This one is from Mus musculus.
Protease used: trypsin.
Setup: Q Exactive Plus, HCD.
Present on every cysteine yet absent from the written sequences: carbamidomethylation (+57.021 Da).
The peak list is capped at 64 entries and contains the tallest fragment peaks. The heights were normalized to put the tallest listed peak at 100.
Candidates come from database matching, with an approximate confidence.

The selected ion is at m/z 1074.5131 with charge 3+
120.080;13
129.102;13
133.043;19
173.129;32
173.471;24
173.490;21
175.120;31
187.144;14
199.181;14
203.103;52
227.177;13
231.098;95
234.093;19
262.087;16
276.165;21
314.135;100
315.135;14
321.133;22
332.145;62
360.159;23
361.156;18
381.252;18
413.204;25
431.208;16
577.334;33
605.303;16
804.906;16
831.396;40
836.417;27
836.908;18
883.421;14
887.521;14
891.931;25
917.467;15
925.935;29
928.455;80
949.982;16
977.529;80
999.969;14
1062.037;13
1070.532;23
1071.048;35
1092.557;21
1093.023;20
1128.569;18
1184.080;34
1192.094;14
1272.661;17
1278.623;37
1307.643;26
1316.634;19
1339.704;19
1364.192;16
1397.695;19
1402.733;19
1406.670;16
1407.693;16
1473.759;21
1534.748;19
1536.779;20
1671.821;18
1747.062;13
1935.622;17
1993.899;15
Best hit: TETVCTFQDGALVQHQQWDGK[hydroxyisobutyryl]ESTITR
Match confidence: 85%
Chemical formula: C137H213N39O49S | Calculated mass: 3220.5095 Da | Explained intensity: 52% | Cleavages seen: 15 of 26 | From protein: Fatty acid-binding protein 5 (Fabp5, Q05816) | Protein positions: 83-109 | Observed mass: 3220.517 Da
Ion assignments:
* 120.08 = F immonium
* 133.04 = C(cam) immonium
* 175.12 = y1
* 203.10 = a2
* 231.10 = b2
* 234.09 = int CT-CO
* 262.09 = int CT
* 276.17 = y2
* 314.14 = b3-H2O
* 332.15 = b3
* 361.16 = int TVC
* 413.20 = b4-H2O
* 431.21 = b4
* 577.33 = y5
* 836.42 = y13^2
* 891.93 = y14-NH3^2
* 949.98 = y15^2
* 977.53 = y8
* 1062.04 = y18-NH3^2
* 1070.53 = y18^2
* 1092.56 = y9
* 1192.09 = y20^2
* 1278.62 = y10
* 1307.64 = y22-NH3^2
* 1406.67 = y11
* 1534.75 = y12
* 1671.82 = y13